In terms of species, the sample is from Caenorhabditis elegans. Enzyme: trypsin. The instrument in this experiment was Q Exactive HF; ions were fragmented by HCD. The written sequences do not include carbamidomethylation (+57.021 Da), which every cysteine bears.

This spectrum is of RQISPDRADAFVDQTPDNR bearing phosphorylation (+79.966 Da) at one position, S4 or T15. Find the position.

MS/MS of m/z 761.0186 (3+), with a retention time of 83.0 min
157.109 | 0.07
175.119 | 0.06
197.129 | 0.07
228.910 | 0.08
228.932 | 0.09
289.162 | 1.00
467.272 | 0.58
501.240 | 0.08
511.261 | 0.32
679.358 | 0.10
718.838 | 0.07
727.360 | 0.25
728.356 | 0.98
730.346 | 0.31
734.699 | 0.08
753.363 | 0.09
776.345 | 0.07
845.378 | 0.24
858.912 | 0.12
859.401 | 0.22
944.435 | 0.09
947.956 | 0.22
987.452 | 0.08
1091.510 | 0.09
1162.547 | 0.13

The modification is located at S4, i.e. RQIS(ph)PDRADAFVDQTPDNR. ion(s): y6 at 730.346, y7 at 845.378 and y10 at 1162.547 | fits: S4 | does not fit: T15.

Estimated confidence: high
Fragment annotation:
m/z 157.109: y1-H2O
m/z 175.119: y1
m/z 289.162: y2
m/z 467.272: b4-H3PO4
m/z 501.240: y4
m/z 511.261: b9-H3PO4++
m/z 679.358: b6-H3PO4
m/z 718.838: b12++
m/z 727.360: b13-H3PO4++
m/z 728.356: precursor-H3PO4+++
m/z 730.346: y6
m/z 776.345: b13++
m/z 845.378: y7
m/z 944.435: y8
m/z 947.956: b17-H3PO4++
m/z 1091.510: y9
m/z 1162.547: y10